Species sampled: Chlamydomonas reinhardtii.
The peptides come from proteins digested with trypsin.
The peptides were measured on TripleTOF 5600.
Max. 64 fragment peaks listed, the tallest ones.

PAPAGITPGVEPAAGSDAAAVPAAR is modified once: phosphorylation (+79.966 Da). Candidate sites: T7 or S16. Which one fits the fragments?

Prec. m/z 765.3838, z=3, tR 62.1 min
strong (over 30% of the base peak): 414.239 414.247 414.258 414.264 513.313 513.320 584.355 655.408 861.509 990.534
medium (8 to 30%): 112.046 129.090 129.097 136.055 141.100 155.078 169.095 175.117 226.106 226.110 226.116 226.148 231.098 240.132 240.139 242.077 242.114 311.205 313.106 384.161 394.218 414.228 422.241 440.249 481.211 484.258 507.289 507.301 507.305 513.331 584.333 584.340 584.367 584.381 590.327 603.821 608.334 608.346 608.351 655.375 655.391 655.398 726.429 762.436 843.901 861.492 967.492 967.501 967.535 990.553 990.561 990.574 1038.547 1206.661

S16 carries the modification: PAPAGITPGVEPAAGS(+79.97)DAAAVPAAR. S16 accounts for b7 at 608.346, b10 at 861.492 and b11 at 990.534, which T7 cannot do.

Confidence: confident
Assignments: 175.117 = y1, 414.247 = y4, 513.313 = y5, 584.355 = y6, 655.391 = y7, 726.429 = y8, 843.901 = y18++, 169.095 = b2, 507.289 = b6, 608.346 = b7, 861.492 = b10, 990.534 = b11, 967.492 = y11-H3PO4, 484.258 = y11-H3PO4++, 1038.547 = y12-H3PO4, 603.821 = y14-H3PO4++, 590.327 = b7-H2O, 141.100 = a2, 440.249 = int. PAGIT